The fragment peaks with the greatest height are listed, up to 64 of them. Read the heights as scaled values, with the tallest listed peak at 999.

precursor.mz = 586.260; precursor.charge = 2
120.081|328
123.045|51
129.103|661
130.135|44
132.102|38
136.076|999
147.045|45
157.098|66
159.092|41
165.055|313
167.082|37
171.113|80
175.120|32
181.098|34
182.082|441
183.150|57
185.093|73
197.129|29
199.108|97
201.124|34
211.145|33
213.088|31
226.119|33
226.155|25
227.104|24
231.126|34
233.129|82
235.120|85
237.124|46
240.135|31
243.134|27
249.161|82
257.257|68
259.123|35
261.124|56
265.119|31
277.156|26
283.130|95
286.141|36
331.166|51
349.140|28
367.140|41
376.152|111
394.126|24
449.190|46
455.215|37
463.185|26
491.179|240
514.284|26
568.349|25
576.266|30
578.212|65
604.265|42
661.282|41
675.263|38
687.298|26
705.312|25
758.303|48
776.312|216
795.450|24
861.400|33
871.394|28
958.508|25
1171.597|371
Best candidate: TPSPYDDLTY
Chance of being right: 99%
Formula: C53H74N10O20; Explained intensity: 43%; Backbone bonds with an ion: 6 of 9; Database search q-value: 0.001; Protein: Collagen alpha-1(V) chain (COL5A1, P20908); Residues: 348-357; Organism: Homo sapiens; Residues whose order the peaks leave open: T1-P2, P4-D6
Assignments:
120.081|328 <?>
123.045|51 <?>
129.103|661 <?>
130.135|44 <?>
132.102|38 <?>
136.076|999 <Y immonium>
147.045|45 <?>
157.098|66 <?>
159.092|41 <?>
165.055|313 <?>
167.082|37 <?>
171.113|80 <a2>
175.120|32 <?>
181.098|34 <b2-H2O>
182.082|441 <y1>
183.150|57 <?>
185.093|73 <?>
197.129|29 <?>
199.108|97 <b2>
201.124|34 <?>
211.145|33 <?>
213.088|31 <?>
226.119|33 <?>
226.155|25 <?>
227.104|24 <?>
231.126|34 <?>
233.129|82 <?>
235.120|85 <?>
237.124|46 <?>
240.135|31 <?>
243.134|27 <?>
249.161|82 <?>
257.257|68 <?>
259.123|35 <?>
261.124|56 <?>
265.119|31 <y2-H2O>
277.156|26 <?>
283.130|95 <y2>
286.141|36 <b3>
331.166|51 <?>
349.140|28 <?>
367.140|41 <?>
376.152|111 <int. PYD>
394.126|24 <int. YDD>
449.190|46 <?>
455.215|37 <?>
463.185|26 <int. SPYD>
491.179|240 <int. PYDD>
514.284|26 <?>
568.349|25 <?>
576.266|30 <?>
578.212|65 <?>
604.265|42 <int. PYDDL>
661.282|41 <b6>
675.263|38 <int. PSPYDD>
687.298|26 <?>
705.312|25 <int. PYDDLT>
758.303|48 <b7-H2O>
776.312|216 <b7>
795.450|24 <?>
861.400|33 <?>
871.394|28 <?>
958.508|25 <?>
1171.597|371 <?>

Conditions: Species sampled: Homo sapiens. Experimental condition: material: lung tumor tissue; clinical group: non-small cell lung carcinoma; extract: MHC class I immunoprecipitation (W6/32), eluted peptides. Keep in mind that nobody digested this sample with a protease before measuring it. Mass spectrometer: orbitrap.